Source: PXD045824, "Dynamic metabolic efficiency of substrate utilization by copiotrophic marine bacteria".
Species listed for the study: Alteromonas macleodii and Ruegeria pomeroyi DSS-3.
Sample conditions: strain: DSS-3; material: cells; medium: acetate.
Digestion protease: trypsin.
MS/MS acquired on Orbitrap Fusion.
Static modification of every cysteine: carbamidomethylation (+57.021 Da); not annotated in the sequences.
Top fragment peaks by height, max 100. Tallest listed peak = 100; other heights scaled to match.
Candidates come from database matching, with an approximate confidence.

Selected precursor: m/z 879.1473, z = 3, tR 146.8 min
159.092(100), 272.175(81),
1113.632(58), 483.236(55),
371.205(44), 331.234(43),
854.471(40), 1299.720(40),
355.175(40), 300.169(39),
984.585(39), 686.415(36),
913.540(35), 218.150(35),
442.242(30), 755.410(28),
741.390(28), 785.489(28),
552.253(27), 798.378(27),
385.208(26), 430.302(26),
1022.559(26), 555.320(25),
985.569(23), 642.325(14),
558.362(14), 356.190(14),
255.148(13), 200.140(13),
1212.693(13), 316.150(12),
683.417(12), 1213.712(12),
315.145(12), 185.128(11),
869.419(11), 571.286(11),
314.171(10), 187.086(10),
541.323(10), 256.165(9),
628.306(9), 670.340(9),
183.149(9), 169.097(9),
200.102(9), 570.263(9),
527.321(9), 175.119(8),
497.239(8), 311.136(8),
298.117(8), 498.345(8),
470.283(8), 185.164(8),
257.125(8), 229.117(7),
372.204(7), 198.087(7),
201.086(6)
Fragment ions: 159.092 [imm. W]; 169.097 [int(PA)]; 185.128 [int(IA)]; 200.102 [int(AQ)]; 200.140 [y2-H2O]; 201.086 [int(EA)]; 218.150 [y2]; 229.117 [int(VE)]; 256.165 [int(IAA)]; 257.125 [int(QQ)]; 272.175 [a2]; 300.169 [b2]; 314.171 [int(AIE)]; 315.145 [int(WQ)]; 316.150 [int(SVE)]; 331.234 [y3]; 355.175 [int(PAW)]; 356.190 [int(QVQ)]; 371.205 [b3]; 385.208 [int(AAIE)]; 430.302 [y4]; 442.242 [b4]; 483.236 [int(PAWQ)]; 555.320 [b5]; 558.362 [y5]; 570.263 [int(PAWQS)]; 686.415 [y6]; 755.410 [b7]; 785.489 [y7]; 854.471 [b8]; 913.540 [y8]; 984.585 [y9]; 1022.559 [b10]; 1113.632 [y10]; 1212.693 [y11]; 1299.720 [y12]
Matches:
  WIAAIEAVPAWQSVEAQVQQVLAK, 0.99
Molecular formula: C122H191N31O34
Theoretical neutral mass: 2634.4170 Da
Precursor error: +1.2 ppm
Cleavages seen: 18 of 23
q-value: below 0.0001
Organism: Ruegeria pomeroyi